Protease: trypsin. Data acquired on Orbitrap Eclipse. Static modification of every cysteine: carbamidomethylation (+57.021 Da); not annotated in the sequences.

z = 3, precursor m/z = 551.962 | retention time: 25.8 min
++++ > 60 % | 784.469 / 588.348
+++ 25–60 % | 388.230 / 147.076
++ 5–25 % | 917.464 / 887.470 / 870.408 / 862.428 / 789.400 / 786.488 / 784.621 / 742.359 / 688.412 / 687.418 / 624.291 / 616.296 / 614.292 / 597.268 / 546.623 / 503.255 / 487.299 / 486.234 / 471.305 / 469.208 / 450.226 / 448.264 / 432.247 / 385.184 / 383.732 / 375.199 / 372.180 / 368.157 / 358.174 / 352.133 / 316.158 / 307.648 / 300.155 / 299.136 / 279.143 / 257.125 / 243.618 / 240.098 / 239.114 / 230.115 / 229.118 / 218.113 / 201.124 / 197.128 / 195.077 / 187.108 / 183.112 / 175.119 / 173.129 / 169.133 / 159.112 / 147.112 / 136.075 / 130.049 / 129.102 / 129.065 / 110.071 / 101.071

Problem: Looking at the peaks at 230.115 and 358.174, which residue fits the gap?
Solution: The difference is 128.059, which corresponds to glutamine (Q), residue mass 128.059.

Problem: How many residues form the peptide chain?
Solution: It has 15 residues.

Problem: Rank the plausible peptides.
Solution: TQQQQQQPVTVGGVR
Reliability: 99%

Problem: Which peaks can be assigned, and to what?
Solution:
- immonium Q, 101.071
- PV-CO internal, 169.133
- VT-CO internal, 173.129
- y1, 175.119
- VT-H2O internal, 183.112
- PV internal, 197.128
- VT internal, 201.124
- b2, 230.115
- QQ internal, 257.125
- b3, 358.174
- y8-H2O²⁺, 383.732
- QQQ internal, 385.184
- y4, 388.230
- b4-NH3, 469.208
- b4, 486.234
- y5, 487.299
- y6, 588.348
- b5-NH3, 597.268
- b5, 614.292
- y7, 687.418
- b6, 742.359
- y8, 784.469
- b7, 870.408